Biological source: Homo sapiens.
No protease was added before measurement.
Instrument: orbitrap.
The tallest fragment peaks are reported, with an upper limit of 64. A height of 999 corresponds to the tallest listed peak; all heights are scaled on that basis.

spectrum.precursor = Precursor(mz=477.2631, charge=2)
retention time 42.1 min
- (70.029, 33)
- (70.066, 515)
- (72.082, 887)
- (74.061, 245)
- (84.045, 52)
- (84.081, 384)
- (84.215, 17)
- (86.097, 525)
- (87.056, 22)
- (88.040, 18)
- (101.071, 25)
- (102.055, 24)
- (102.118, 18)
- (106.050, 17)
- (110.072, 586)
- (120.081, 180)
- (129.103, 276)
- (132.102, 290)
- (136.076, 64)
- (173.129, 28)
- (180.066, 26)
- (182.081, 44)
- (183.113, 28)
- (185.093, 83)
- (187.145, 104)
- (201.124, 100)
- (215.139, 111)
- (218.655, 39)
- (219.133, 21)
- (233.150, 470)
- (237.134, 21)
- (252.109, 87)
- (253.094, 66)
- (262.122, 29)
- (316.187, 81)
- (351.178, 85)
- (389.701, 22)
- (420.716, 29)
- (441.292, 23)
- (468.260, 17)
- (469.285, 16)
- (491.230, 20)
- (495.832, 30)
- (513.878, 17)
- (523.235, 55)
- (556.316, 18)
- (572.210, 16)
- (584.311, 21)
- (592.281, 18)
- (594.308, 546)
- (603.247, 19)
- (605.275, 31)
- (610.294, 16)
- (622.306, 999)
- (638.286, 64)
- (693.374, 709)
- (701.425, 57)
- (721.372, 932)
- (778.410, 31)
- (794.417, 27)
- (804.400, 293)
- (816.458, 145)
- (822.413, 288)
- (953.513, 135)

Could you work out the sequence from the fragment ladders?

From precursor m/z 477.2631 and charge 2+, the neutral mass comes to 952.512 Da.

From the C-terminus, the y series, with water plus one proton (19.018) as its origin:
y1 132.102: +113.084 = L/I
y2 233.150: +101.048 = T
y? 701.425: +468.275 = an open gap
y? 816.458: +115.033 = D
The whole peptide (MH+) lies 137.06 above the last y ion, matching H

b ions: N-terminus first, starting mass one proton (1.007):
b2 253.094: +252.087 = a gap that fits D + H (order open)
b4 523.235: +270.141 = a gap that fits N + R (order open)
b5 622.306: +99.071 = V
b6 721.372: +99.066 = V
b7 822.413: +101.041 = T
Beyond the last b ion, up to the whole peptide (MH+, less water): 113.10 = L/I

What the steps support is HD{270.141}VVTL; they leave the rest open. I and L are not distinguished.

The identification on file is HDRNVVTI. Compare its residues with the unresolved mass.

270.141 Da is RN, whose residues add up to 270.144.
Whole peptide: calculated 952.509 Da, measured 952.512.

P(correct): 0.98
Fragment matches: immonium V 72.08; immonium T 74.06; immonium L/I 86.10; immonium N 87.06; immonium D 88.04; immonium H 110.07; y1 132.10; int. VT-CO 173.13; int. VT-H2O 183.11; int. VT 201.12; y2-H2O 215.14; y2 233.15; b2 253.09; b4++ 262.12; parent-H2O++ 468.26; int. RNVV 469.29; b4 523.24; a5 594.31; b5-NH3 605.28; b5 622.31; a6 693.37; y6 701.43; b6 721.37; b7-H2O 804.40; y7 816.46; b7 822.41; parent 953.51